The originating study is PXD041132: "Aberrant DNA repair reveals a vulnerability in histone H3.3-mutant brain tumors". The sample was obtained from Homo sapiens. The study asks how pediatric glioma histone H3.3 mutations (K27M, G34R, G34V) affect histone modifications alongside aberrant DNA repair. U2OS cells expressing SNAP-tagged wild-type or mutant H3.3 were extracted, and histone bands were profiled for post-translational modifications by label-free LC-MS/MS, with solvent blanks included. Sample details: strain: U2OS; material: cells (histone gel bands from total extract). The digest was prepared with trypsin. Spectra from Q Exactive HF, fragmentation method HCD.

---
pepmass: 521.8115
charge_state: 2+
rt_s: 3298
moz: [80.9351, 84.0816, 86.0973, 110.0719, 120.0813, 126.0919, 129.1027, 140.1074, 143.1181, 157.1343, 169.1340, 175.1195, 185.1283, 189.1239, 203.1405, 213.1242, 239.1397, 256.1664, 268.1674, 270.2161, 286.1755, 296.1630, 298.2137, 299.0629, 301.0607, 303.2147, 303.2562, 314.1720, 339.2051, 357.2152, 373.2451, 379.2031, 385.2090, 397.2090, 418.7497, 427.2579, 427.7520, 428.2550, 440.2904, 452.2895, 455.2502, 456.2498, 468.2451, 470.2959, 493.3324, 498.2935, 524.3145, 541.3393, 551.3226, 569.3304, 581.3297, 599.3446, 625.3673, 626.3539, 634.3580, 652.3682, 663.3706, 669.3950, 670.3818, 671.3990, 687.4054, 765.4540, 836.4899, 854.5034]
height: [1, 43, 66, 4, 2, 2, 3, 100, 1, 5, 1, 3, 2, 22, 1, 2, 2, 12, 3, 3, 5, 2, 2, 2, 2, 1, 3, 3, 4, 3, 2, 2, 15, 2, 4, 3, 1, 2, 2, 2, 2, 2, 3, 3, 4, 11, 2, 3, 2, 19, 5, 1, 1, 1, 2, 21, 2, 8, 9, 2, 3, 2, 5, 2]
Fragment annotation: {"189.12": "y2 +LG", "373.25": "y3 +K[+56.0262]", "256.17": "b2 +AK[+56.0262]", "385.21": "b3 +E", "498.29": "b4 +L", "569.33": "b5 +A", "670.38": "b6 +T", "854.50": "b7 +K[+56.0262]", "427.75": "b7^2+", "239.14": "b2-NH3", "551.32": "b5-H2O", "652.37": "b6-H2O", "836.49": "b7-H2O", "418.75": "b7-H2O^2+", "357.22": "a3", "470.30": "a4", "541.34": "a5", "157.13": "LA-CO internal", "185.13": "LA internal", "268.17": "TK[+56.0262]-H2O internal", "270.22": "K[+56.0262]L-CO internal", "286.18": "TK[+56.0262] internal", "296.16": "K[+56.0262]E-H2O internal", "298.21": "K[+56.0262]L internal", "314.17": "K[+56.0262]E internal", "427.26": "K[+56.0262]EL internal", "86.10": "immonium L/I"}
Shortlist:
* AK[+56.0262]ELATK[+56.0262]LG (good, 85%)
Modifications: propionylation on K2 and propionylation on K7
Formula: C47H83N11O15
Theoretical neutral mass: 1041.6070 Da
Precursor mass error: +1.4 ppm
Matched intensity: 50%
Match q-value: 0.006
Neutral mass: 1041.608 Da